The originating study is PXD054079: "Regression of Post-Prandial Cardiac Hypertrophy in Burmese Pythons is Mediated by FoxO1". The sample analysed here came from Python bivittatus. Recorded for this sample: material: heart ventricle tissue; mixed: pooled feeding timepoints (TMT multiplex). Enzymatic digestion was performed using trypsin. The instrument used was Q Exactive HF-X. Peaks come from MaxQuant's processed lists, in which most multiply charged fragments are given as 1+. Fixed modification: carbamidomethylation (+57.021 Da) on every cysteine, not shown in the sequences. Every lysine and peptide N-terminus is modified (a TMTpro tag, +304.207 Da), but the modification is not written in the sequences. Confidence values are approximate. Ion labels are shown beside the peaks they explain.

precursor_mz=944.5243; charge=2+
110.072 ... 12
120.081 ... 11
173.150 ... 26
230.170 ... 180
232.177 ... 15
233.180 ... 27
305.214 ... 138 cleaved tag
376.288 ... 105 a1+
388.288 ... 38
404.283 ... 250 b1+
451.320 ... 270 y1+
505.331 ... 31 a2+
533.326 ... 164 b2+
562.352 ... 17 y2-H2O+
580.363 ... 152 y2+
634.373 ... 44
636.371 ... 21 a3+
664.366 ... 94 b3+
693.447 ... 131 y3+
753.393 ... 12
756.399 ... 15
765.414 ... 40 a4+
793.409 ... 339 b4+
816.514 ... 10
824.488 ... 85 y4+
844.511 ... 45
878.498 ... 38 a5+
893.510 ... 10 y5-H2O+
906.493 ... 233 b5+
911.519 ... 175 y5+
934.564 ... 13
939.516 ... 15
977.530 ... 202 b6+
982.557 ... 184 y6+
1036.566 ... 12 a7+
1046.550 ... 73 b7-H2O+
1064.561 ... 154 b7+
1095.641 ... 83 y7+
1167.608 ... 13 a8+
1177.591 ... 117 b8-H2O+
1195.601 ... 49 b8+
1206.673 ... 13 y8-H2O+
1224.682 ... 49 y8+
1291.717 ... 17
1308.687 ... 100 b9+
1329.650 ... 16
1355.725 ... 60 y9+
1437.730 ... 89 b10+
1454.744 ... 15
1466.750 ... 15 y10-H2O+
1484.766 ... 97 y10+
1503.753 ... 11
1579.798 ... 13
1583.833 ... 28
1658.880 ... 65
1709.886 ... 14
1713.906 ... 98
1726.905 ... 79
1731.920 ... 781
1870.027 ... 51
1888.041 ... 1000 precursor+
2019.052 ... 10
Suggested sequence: VEMEIASMLEK, probability 99%
Modified residues: only the fixed ones
Formula: C70[13C]14H144N14[15N]4O25S2
Monoisotopic mass: 1887.0343 Da
Precursor error: -0.1 ppm
Explained intensity: 73%
Backbone bonds with an ion: 10 of 10
Protein match: Tropomodulin-1 isoform X2 (TMOD1, A0A9F5JAH7)
Species: Python bivittatus
Precursor neutral mass: 1887.034 Da
Order not fixed by the main ion series: none